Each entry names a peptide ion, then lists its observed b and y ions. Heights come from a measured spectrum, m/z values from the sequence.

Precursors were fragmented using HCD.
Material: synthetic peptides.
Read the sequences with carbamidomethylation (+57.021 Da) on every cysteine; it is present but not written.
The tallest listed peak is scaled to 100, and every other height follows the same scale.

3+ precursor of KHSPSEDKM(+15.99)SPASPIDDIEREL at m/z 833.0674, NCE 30
266.161	74	b2+
353.193	44	b3+
417.246	22	y3+
528.743	7	b9++
546.288	15	y4+
550.285	26	y9++
572.259	7	b10++
593.801	11	y10++
656.304	11	b12++
659.372	37	y5+
677.846	15	y12++
699.820	11	b13++
774.399	41	y6+
781.348	22	b7+
889.426	52	y7+
909.442	15	b8+
1002.510	22	y8+
1073.004	15	y19++
1099.563	100	y9+
1116.521	15	y20++
1186.595	37	y10+
1257.632	11	y11+
1354.685	19	y12+
1441.717	11	y13+

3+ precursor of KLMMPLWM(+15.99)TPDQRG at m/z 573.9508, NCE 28
242.186	5	b2+
286.643	37	y5++
301.164	3	b5++
337.167	7	y6++
360.199	43	y3+
373.227	8	b3+
410.685	2	y7++
450.745	7	b7++
475.226	10	y4+
503.724	9	y8++
504.267	31	b4+
524.263	12	b8++
572.279	100	y5+
574.787	6	b9++
601.320	8	b5+
608.793	15	y10++
673.326	52	y6+
674.313	17	y11++
714.404	55	b6+
820.362	16	y7+
900.483	27	b7+
1006.441	4	y8+
1047.519	7	b8+
1148.567	4	b9+

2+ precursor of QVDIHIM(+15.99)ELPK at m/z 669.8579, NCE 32
147.113	14	y1+
228.134	9	b2+
244.166	100	y2+
343.161	17	b3+
357.250	12	y3+
442.239	21	y7++
456.245	2	b4+
486.292	5	y4+
498.781	7	y8++
548.279	9	b9++
556.294	12	y9++
593.304	7	b5+
605.829	2	y10++
633.328	14	y5+
706.388	6	b6+
746.412	21	y6+
853.424	1	b7+
883.471	24	y7+
982.466	7	b8+
996.555	7	y8+
1095.550	8	b9+
1111.582	21	y9+

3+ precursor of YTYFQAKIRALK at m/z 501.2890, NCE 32
147.113	11	y1+
260.197	4	y2+
265.118	38	b2+
331.234	4	y3+
364.761	2	y6++
400.279	5	y7++
464.309	18	y8++
487.335	13	y4+
537.843	74	y9++
600.419	28	y5+
619.374	100	y10++
669.898	86	y11++
728.514	28	y6+
799.551	53	y7+
927.610	32	y8+
1074.678	14	y9+

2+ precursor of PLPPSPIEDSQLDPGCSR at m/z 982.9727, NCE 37
175.119	3	y1+
211.144	8	b2+
262.151	1	y2+
492.282	2	b5+
576.256	100	y5+
691.283	3	y6+
737.336	2	y13++
804.367	2	y7+
829.378	1	y15++
877.904	12	y16++
1019.457	6	y9+
1134.484	4	y10+
1263.527	5	y11+
1376.611	1	y12+
1473.664	5	y13+
1560.696	2	y14+
1657.749	3	y15+